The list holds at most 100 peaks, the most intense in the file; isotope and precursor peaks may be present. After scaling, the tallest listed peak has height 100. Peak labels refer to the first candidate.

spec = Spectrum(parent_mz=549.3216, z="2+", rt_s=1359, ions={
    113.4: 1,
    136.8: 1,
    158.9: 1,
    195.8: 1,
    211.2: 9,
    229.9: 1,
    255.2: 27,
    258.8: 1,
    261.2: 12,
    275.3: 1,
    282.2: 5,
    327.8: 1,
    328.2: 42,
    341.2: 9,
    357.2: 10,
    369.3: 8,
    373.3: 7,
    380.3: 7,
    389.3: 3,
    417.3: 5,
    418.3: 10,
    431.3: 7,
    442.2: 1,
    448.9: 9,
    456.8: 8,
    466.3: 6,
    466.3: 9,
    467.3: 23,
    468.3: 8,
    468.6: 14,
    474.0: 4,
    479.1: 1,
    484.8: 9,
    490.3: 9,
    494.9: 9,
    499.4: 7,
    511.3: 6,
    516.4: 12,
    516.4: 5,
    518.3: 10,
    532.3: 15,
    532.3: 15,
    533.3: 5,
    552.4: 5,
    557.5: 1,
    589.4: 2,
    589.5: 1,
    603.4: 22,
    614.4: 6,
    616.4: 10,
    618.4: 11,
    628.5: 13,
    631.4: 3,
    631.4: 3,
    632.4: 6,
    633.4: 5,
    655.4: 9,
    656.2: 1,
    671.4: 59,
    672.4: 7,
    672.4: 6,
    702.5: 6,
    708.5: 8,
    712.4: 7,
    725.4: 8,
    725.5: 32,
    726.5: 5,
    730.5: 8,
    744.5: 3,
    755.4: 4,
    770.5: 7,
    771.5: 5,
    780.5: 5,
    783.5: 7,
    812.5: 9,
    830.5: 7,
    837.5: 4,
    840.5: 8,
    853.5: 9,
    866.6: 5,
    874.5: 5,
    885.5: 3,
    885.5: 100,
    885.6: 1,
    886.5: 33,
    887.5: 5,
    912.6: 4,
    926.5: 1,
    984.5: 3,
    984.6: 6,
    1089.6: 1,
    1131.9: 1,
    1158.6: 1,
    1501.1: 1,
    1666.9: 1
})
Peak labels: y2 at 255.2; b3 at 328.2; b5-18 at 466.3; y4 at 467.3; y4 13C at 468.3; a6 at 603.4; y5 at 614.4; b6 at 631.4; y6 at 671.4; y6 13C at 672.4; b7 at 744.5; y7 at 770.5; y8 at 885.5; y9 at 984.6
Top hit: LVDVGFLVVH, 99%
Calculated monoisotopic mass: 1096.6281 Da; Explained intensity: 39%; Bonds covered: 8 of 9; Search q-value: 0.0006; Neutral mass: 1096.629 Da; Specificity: one end was not made by the enzyme; Order not fixed by the main ion series: V9-H10

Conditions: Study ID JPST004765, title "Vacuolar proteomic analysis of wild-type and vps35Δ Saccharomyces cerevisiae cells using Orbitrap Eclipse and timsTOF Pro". Origin (species): Saccharomyces cerevisiae. The sample: strain: BY4741; material: isolated vacuoles; genotype: wild type; time: stationary phase. Proteins were subjected to digestion with trypsin. The fragment scans are low resolution (about ±0.5 m/z).